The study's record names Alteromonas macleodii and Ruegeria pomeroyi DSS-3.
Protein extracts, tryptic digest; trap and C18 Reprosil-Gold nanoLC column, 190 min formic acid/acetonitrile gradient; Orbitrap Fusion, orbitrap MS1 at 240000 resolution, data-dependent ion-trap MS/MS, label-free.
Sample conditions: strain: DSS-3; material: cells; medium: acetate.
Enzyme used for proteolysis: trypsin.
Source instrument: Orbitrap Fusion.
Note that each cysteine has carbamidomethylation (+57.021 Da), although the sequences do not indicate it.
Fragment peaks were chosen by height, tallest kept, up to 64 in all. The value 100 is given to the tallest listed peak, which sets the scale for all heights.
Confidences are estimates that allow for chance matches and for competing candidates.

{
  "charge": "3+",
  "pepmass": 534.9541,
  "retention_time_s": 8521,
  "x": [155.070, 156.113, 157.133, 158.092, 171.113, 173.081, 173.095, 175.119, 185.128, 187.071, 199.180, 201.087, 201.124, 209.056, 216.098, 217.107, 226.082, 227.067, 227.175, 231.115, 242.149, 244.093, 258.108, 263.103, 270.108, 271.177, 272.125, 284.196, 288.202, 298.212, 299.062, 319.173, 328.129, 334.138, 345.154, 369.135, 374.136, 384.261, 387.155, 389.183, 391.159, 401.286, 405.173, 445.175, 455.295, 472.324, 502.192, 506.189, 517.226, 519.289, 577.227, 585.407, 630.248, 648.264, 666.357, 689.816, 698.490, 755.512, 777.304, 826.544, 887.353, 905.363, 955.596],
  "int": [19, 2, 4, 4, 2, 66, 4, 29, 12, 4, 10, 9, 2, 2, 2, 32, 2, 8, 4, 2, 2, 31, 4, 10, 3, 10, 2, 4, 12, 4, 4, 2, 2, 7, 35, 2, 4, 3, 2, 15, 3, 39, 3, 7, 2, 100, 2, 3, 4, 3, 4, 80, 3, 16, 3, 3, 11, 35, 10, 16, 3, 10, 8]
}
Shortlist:
#1 DQFDAAEAGLLALLR	secure, 99%
PTMs: none
Precursor mass error: -0.5 ppm
Bond coverage: 13 of 14
Source protein: Argininosuccinate lyase (argH, Q5LXC0)
Location: 128-142
Order not shown by the fragments: D1-Q2
Explained peaks: y1+ = 175.12; y2+ = 288.20; y3+ = 401.29; y4+ = 472.32; y5+ = 585.41; y6+ = 698.49; y7+ = 755.51; y8+ = 826.54; y9+ = 955.60; b2+ = 244.09; b3+ = 391.16; b4+ = 506.19; b5+ = 577.23; b6+ = 648.26; b7+ = 777.30; b9+ = 905.36; y1-NH3+ = 158.09; y2-NH3+ = 271.18; y3-NH3+ = 384.26; y4-NH3+ = 455.30; b2-H2O+ = 226.08; b2-NH3+ = 227.07; b3-NH3+ = 374.14; b6-H2O+ = 630.25; b9-H2O+ = 887.35; a2+ = 216.10; int(LA-CO) = 157.13; int(GL) = 171.11; int(LA) = 185.13; int(DA) = 187.07; int(LL-CO) = 199.18; int(AE) = 201.09; int(LL) = 227.18; int(AGL) = 242.15; int(DAA) = 258.11; int(FD) = 263.10; int(AAE) = 272.13; int(GLL) = 284.20; int(LLA) = 298.21; int(FDA) = 334.14; int(FDAA) = 405.17